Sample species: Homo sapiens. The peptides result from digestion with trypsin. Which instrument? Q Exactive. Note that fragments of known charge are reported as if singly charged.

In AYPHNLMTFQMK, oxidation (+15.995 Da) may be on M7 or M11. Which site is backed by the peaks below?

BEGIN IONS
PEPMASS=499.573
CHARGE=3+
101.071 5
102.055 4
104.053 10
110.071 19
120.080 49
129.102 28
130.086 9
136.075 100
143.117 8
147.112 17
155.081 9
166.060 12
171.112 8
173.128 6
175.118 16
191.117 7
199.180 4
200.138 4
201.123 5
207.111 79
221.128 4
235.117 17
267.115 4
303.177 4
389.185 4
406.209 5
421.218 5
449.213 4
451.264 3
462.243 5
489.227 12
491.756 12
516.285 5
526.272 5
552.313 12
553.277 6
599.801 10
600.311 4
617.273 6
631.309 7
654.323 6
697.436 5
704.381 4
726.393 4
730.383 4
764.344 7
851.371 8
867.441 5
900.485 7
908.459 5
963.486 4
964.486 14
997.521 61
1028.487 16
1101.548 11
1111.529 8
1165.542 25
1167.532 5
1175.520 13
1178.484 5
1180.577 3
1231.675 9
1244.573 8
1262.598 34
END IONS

A fit to y3+ at 406.209, y4+ at 553.277 and y5+ at 654.323 is obtained with M7 and not with M11. M7 is the modified position, so the peptide reads AYPHNLM(ox)TFQMK.

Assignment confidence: 99%
Marked peaks: y1+ 147.112, y3+ 406.209, y4+ 553.277, y5+ 654.323, y8+ 1028.487, y9+ 1165.542, y10+ 1262.598, y1-H2O+ 129.102, y1-NH3+ 130.086, y3-NH3+ 389.185, y7-NH3++ 449.213, y8-CH4SO+ 964.486, y9-CH4SO+ 1101.548, y10-H2O+ 1244.573, a2+ 207.111, internal-PH 235.117, internal-PHNL 462.243, immonium Q 101.071, immonium M 104.053, immonium H 110.071, immonium F 120.080, immonium Y 136.075